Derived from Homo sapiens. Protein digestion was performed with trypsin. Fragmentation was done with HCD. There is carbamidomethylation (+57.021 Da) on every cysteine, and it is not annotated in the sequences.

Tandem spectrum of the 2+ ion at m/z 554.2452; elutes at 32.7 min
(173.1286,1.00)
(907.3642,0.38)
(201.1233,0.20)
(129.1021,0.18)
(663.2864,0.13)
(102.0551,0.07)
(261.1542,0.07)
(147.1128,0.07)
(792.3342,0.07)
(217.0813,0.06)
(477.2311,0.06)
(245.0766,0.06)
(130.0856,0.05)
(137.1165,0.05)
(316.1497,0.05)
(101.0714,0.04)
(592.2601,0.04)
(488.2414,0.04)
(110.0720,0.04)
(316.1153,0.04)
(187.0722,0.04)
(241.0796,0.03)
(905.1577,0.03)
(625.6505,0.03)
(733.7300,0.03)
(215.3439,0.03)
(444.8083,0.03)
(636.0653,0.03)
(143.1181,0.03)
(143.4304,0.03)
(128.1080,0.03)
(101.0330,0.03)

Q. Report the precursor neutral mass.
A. 1106.476 Da, from (m/z − 1.00728) × 2.

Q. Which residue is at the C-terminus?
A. It is lysine (K).

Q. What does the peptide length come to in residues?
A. Residues: 10.

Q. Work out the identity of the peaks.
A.
m/z 147.1128: y1 +K
m/z 261.1542: y2 +N
m/z 477.2311: y4 +SE
m/z 592.2601: y5 +D
m/z 663.2864: y6 +A
m/z 792.3342: y7 +E
m/z 907.3642: y8 +D
m/z 201.1233: b2 +SL
m/z 316.1497: b3 +D
m/z 129.1021: y1-H2O
m/z 130.0856: y1-NH3
m/z 173.1286: a2
m/z 187.0722: internal AD
m/z 217.0813: internal SE
m/z 245.0766: internal DE
m/z 316.1153: internal DEA
m/z 102.0551: imm. E

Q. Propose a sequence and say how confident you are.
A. SLDEADSENK (99%)